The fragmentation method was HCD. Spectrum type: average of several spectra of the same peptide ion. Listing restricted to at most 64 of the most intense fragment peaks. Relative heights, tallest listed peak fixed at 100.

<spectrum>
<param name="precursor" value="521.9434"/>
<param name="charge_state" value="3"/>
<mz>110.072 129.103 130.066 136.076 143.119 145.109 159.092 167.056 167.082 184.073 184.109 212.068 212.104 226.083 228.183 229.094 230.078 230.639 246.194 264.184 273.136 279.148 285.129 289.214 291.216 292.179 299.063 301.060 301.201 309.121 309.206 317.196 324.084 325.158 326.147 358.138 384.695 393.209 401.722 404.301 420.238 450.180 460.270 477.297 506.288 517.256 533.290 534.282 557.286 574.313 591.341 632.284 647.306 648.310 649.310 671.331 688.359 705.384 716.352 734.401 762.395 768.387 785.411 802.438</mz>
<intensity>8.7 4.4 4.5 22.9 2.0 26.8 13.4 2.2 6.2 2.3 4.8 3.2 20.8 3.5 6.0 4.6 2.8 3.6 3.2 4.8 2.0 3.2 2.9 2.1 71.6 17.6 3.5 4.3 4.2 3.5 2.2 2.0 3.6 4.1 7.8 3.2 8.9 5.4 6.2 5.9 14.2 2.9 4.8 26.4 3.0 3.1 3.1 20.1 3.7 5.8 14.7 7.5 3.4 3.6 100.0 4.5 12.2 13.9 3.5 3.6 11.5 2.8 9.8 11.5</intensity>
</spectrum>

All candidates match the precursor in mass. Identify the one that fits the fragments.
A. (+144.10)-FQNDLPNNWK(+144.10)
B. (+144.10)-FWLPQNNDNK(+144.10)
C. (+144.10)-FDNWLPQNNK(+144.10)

Answer: A
Ion matches (b and y): 11 for A, 3 for B and 2 for C.

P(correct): 0.99
Peak assignments: 291.216 y1; 477.297 y2; 591.341 y3; 705.384 y4; 802.438 y5; 401.722 y5++; 292.179 b1; 420.238 b2; 534.282 b3; 649.310 b4; 762.395 b5; 460.270 y2-NH3; 230.639 y2-NH3++; 574.313 y3-NH3; 688.359 y4-NH3; 785.411 y5-NH3; 393.209 y5-NH3++; 517.256 b3-NH3; 632.284 b4-NH3; 264.184 a1; 506.288 a3; 734.401 a5; 184.109 int(PN-CO); 212.104 int(PN); 229.094 int(NN); 230.078 int(ND); 326.147 int(PNN); 358.138 int(QND); 159.092 immonium W; 145.109 tag ion